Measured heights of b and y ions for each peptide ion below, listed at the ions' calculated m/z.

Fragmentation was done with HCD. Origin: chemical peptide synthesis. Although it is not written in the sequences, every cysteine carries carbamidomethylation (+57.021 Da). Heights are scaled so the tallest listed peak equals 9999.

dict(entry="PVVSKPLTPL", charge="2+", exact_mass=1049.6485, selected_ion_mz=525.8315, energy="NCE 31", msms=[
    (132.102,200,"y1"),
    (197.128,5898,"b2"),
    (229.155,9999,"y2"),
    (296.197,1300,"b3"),
    (330.202,1100,"y3"),
    (383.229,500,"b4"),
    (411.758,100,"b8²⁺"),
    (460.284,200,"b9²⁺"),
    (511.324,1000,"b5"),
    (540.339,2099,"y5"),
    (608.377,1400,"b6"),
    (668.434,600,"y6"),
    (721.461,400,"b7"),
    (755.466,1700,"y7"),
    (822.508,2600,"b8"),
    (854.535,4599,"y8"),
    (953.603,1300,"y9")
])

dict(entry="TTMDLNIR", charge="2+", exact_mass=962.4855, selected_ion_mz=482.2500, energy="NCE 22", msms=[
    (203.103,4599,"b2"),
    (288.203,200,"y2"),
    (381.202,1200,"y6²⁺"),
    (402.246,700,"y3"),
    (431.726,1000,"y7²⁺"),
    (449.170,400,"b4"),
    (515.330,1400,"y4"),
    (630.357,3601,"y5"),
    (761.397,9999,"y6"),
    (862.445,700,"y7")
])

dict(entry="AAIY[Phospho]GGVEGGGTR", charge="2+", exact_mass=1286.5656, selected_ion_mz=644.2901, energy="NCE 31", msms=[
    (143.081,900,"b2"),
    (175.119,400,"y1"),
    (256.166,1800,"b3"),
    (276.167,100,"y2"),
    (333.188,300,"y3"),
    (390.210,400,"y4"),
    (447.231,3100,"y5"),
    (499.195,1200,"b4"),
    (516.711,200,"y10²⁺"),
    (556.217,200,"b5"),
    (573.253,7699,"y11²⁺"),
    (576.274,3100,"y6"),
    (608.772,1000,"y12²⁺"),
    (613.238,200,"b6"),
    (675.342,1000,"y7"),
    (712.307,200,"b7"),
    (732.363,2300,"y8"),
    (789.385,9999,"y9"),
    (1032.415,9999,"y10"),
    (1145.499,1300,"y11")
])

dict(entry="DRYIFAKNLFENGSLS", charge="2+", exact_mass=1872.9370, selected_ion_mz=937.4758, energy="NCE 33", msms=[
    (106.050,217,"y1"),
    (219.134,1522,"y2"),
    (272.135,1739,"b2"),
    (435.199,1739,"b3"),
    (477.230,652,"y5"),
    (504.767,1087,"b8²⁺"),
    (548.283,7392,"b4"),
    (561.309,1739,"b9²⁺"),
    (606.273,652,"y6"),
    (695.351,8041,"b5"),
    (699.364,2610,"b11²⁺"),
    (756.386,1739,"b12²⁺"),
    (766.388,9999,"b6"),
    (784.896,1957,"b13²⁺"),
    (828.412,2391,"b14²⁺"),
    (879.962,870,"y15²⁺"),
    (884.954,2174,"b15²⁺"),
    (894.483,6303,"b7"),
    (1008.526,3479,"b8"),
    (1108.563,1087,"y10"),
    (1121.610,3044,"b9"),
    (1179.600,652,"y11"),
    (1268.679,2174,"b10"),
    (1397.721,1305,"b11")
])

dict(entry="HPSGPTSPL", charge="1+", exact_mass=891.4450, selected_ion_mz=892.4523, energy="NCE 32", msms=[
    (229.155,5800,"y2"),
    (235.119,9999,"b2"),
    (316.187,1800,"y3"),
    (322.151,600,"b3"),
    (379.172,700,"b4"),
    (514.287,1200,"y5"),
    (571.309,1800,"y6"),
    (577.273,200,"b6"),
    (658.341,700,"y7"),
    (664.305,1100,"b7"),
    (755.393,2900,"y8"),
    (761.358,400,"b8")
])

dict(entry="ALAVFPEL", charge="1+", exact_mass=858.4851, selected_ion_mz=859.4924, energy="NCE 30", msms=[
    (185.128,1300,"b2"),
    (256.166,5800,"b3"),
    (261.145,500,"y2"),
    (355.234,3501,"b4"),
    (358.197,9999,"y3"),
    (502.302,500,"b5"),
    (505.266,3701,"y4")
])

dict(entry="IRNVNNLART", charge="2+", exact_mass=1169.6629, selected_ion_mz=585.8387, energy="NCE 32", msms=[
    (120.066,2500,"y1"),
    (270.192,1700,"b2"),
    (347.204,1000,"y3"),
    (356.198,2600,"b6²⁺"),
    (412.741,1000,"b7²⁺"),
    (526.310,9301,"b9²⁺"),
    (529.297,1100,"y9²⁺"),
    (574.331,1800,"y5"),
    (597.347,1600,"b5"),
    (688.374,4299,"y6"),
    (711.390,4499,"b6"),
    (787.442,2700,"y7"),
    (824.474,2500,"b7"),
    (895.511,3899,"b8"),
    (901.485,9999,"y8")
])

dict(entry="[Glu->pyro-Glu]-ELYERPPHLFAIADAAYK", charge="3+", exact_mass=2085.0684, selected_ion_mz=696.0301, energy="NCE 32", msms=[
    (147.113,2400,"y1"),
    (225.123,300,"b2"),
    (310.176,3100,"y2"),
    (337.169,1000,"b5²⁺"),
    (381.213,1200,"y3"),
    (385.695,1100,"b6²⁺"),
    (388.187,700,"b3"),
    (452.250,2500,"y4"),
    (502.751,9999,"b8²⁺"),
    (517.229,200,"b4"),
    (559.293,3501,"b9²⁺"),
    (567.277,900,"y5"),
    (610.327,100,"y11²⁺"),
    (632.827,2099,"b10²⁺"),
    (638.314,1999,"y6"),
    (668.346,3401,"b11²⁺"),
    (673.330,4499,"b5"),
    (707.380,500,"y13²⁺"),
    (724.888,900,"b12²⁺"),
    (751.398,1800,"y7"),
    (760.406,500,"b13²⁺"),
    (770.383,600,"b6"),
    (785.430,200,"y14²⁺"),
    (817.920,1899,"b14²⁺"),
    (822.436,2800,"y8"),
    (849.952,200,"y15²⁺"),
    (853.438,700,"b15²⁺"),
    (867.436,200,"b7"),
    (888.957,300,"b16²⁺"),
    (931.483,100,"y16²⁺"),
    (969.504,2900,"y9"),
    (970.489,2700,"b17²⁺"),
    (1004.495,2500,"b8"),
    (1082.588,900,"y10"),
    (1117.579,300,"b9")
])

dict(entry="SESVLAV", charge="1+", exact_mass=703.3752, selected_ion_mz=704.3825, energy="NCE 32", msms=[
    (189.123,1786,"y2"),
    (217.082,6962,"b2"),
    (302.207,1786,"y3"),
    (304.114,9999,"b3"),
    (403.182,5356,"b4"),
    (516.266,2142,"b5"),
    (587.304,714,"b6")
])

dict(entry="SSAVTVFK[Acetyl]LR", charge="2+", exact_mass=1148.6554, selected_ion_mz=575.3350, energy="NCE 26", msms=[
    (175.071,500,"b2"),
    (175.119,400,"y1"),
    (246.108,3200,"b3"),
    (288.203,500,"y2"),
    (345.177,1400,"b4"),
    (403.250,200,"y6²⁺"),
    (446.225,700,"b5"),
    (452.784,300,"y7²⁺"),
    (458.309,1000,"y3"),
    (545.293,200,"b6"),
    (605.377,5297,"y4"),
    (704.445,3100,"y5"),
    (805.493,9999,"y6"),
    (904.561,1899,"y7"),
    (975.599,800,"y8")
])

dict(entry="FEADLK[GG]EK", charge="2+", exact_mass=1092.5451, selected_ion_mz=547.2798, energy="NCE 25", msms=[
    (147.113,200,"y1"),
    (276.155,400,"y2"),
    (277.118,5800,"b2"),
    (348.155,800,"b3"),
    (409.224,300,"y6²⁺"),
    (463.182,500,"b4"),
    (473.746,200,"y7²⁺"),
    (518.293,1200,"y3"),
    (576.266,200,"b5"),
    (631.377,1100,"y4"),
    (746.404,1899,"y5"),
    (817.441,9999,"y6"),
    (946.484,1400,"y7")
])